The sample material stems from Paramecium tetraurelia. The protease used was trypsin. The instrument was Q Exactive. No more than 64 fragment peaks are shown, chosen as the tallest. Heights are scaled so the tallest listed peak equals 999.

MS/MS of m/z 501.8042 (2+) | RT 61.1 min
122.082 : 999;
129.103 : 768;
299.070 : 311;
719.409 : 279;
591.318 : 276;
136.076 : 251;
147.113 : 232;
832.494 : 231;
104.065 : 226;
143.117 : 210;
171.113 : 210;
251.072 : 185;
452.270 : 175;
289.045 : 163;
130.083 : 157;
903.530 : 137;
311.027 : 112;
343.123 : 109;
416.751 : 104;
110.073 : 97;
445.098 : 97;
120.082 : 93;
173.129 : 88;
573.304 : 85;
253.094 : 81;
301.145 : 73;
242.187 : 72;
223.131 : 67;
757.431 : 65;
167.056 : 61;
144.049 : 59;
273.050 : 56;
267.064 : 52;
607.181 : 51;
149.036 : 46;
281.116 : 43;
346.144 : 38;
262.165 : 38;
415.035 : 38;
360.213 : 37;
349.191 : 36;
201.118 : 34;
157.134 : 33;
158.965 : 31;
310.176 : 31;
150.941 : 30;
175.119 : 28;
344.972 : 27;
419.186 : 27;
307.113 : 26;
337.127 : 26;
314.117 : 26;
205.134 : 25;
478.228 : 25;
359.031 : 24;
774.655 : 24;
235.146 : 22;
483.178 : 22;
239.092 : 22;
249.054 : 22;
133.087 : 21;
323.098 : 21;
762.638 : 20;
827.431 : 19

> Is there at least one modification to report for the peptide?
No, none.

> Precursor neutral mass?
Result 1001.594 Da; calc: (m/z − 1.00728) × 2.

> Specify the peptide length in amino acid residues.
Peptide length = 9 residues.

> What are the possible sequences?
{"VALKLECVK": "almost certain, 99%"}

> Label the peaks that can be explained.
| m/z | ion |
|---|---|
| 129.103 | y1-H2O |
| 143.117 | a2 |
| 147.113 | y1 |
| 171.113 | b2 |
| 346.144 | internal LEC |
| 349.191 | y3 |
| 360.213 | y6++ |
| 416.751 | y7++ |
| 452.270 | y8++ |
| 478.228 | y4 |
| 573.304 | y5-H2O |
| 591.318 | y5 |
| 719.409 | y6 |
| 757.431 | b7 |
| 832.494 | y7 |
| 903.530 | y8 |

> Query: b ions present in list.
b2 and b7.

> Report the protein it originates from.
Chromosome undetermined scaffold_126, whole genome shotgun sequence (GSPATT00021462001, A0BT15), residues 66 to 74; number of other genes with the same peptide: 1.